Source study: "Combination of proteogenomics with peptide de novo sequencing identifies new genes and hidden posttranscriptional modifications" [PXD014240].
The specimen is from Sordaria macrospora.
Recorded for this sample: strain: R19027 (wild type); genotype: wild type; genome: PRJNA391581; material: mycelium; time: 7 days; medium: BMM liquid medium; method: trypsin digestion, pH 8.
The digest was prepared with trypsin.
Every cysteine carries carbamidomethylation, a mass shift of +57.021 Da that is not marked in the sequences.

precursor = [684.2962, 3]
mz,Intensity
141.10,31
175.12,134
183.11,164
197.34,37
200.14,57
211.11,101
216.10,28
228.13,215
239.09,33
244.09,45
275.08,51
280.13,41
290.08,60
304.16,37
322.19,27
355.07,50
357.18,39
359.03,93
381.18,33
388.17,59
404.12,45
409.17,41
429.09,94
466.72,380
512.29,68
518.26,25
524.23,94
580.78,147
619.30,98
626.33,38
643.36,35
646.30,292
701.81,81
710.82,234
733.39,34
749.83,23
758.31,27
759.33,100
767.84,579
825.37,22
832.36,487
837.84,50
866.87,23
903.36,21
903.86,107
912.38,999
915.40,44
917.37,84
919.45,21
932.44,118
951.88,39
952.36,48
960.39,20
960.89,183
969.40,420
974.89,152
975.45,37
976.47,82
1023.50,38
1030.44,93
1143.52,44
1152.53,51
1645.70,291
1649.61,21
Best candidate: LNCENEMLDCENPTRR [99%]
Modified residues: only the fixed ones; Theoretical neutral mass: 2049.8666 Da; Explained intensity: 78%; Organism: Sordaria macrospora; Precursor neutral mass: 2049.867 Da
Annotation: y1 = 175.12, y5 = 643.36, y5^2 = 322.19, y7 = 932.44, y7^2 = 466.72, y8^2 = 524.23, y9^2 = 580.78, y10^2 = 646.30, y11^2 = 710.82, y12^2 = 767.84, y13^2 = 832.36, y14^2 = 912.38, y15^2 = 969.40, b2 = 228.13, b3 = 388.17, y4-NH3 = 512.29, y5-NH3 = 626.33, y8-NH3 = 1030.44, y9-NH3 = 1143.52, y11-H2O^2 = 701.81, y12-NH3^2 = 759.33, y13-H2O = 1645.70, y14-H2O^2 = 903.36, y14-NH3^2 = 903.86, y15-H2O^2 = 960.39, y15-NH3^2 = 960.89, b2-NH3 = 211.11, a2 = 200.14, EN-CO internal = 216.10, EN internal = 244.09, NC internal = 275.08, CE internal = 290.08, NCE internal = 404.12